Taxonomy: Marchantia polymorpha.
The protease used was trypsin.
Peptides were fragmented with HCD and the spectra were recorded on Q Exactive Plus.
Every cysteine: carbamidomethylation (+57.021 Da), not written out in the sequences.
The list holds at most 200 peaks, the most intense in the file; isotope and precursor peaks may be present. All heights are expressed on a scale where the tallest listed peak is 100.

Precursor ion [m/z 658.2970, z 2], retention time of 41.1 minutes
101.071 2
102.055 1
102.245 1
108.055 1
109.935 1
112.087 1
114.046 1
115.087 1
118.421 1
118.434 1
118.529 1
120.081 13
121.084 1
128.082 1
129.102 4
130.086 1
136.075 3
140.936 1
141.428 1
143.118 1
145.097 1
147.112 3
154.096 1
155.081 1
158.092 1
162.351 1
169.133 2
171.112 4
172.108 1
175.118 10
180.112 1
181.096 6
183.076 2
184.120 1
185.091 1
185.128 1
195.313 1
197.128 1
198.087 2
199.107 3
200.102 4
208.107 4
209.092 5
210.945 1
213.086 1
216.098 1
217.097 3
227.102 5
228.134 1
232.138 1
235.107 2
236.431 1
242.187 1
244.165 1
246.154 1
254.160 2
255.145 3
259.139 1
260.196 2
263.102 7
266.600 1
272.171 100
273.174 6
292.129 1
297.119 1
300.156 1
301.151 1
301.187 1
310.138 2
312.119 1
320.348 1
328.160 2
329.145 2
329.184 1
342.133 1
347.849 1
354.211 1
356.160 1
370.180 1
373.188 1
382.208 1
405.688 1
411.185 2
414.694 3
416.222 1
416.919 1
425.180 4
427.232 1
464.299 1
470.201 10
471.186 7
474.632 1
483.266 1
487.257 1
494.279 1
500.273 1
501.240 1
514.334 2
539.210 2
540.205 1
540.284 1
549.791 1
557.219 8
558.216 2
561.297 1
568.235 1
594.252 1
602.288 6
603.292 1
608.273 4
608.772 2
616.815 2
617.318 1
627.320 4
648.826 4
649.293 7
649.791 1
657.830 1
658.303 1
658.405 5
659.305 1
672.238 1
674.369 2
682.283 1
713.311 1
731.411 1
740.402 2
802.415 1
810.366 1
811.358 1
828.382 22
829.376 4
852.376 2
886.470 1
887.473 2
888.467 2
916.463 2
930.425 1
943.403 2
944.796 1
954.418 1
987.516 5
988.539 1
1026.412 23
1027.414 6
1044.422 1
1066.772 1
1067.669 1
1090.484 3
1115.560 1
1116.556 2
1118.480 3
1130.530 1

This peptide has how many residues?
Residue count: 11.

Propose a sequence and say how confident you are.
* QPFDPETNDPR	0.99

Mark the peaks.
101.071,a1+
102.055,Imm-E
112.087,Imm-R-NH3
120.081,Imm-F
121.084,Imm-F isotope
158.092,y1-NH3+
175.118,y1+
185.091,DP-CO internal
198.087,TN-H2O internal
199.107,PE-CO internal
208.107,b2-H2O+
209.092,b2-NH3+
213.086,DP internal
216.098,TN internal
227.102,PE internal
235.107,FD-CO internal
254.160,y2-H2O+
255.145,y2-NH3+
263.102,FD internal
272.171,y2+
273.174,y2+ isotope
356.160,b3-NH3+
373.188,b3+
405.688,y7-H2O++
414.694,y7++
470.201,b4-H2O+
471.186,b4-NH3+
501.240,y4+
557.219,PETND internal
568.235,b5-NH3+
602.288,y5+
603.292,y5+ isotope
649.293,p-H2O++
649.791,p-H2O++ isotope
810.366,y7-H2O+
811.358,y7-NH3+
828.382,y7+
943.403,y8+
1026.412,b9-H2O+
1027.414,b9-H2O+ isotope
1044.422,b9+
1090.484,y9+

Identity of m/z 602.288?
The signal at m/z 602.288 corresponds to y5+, namely the last 5 residues (TNDPR), charge 1+.

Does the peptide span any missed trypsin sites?
There are none.

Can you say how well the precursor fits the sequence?
Error -3.5 ppm vs. calculated m/z 658.2993.

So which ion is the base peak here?
Identity of m/z 272.171: y2+ - the last 2 residues (PR), charge 1+.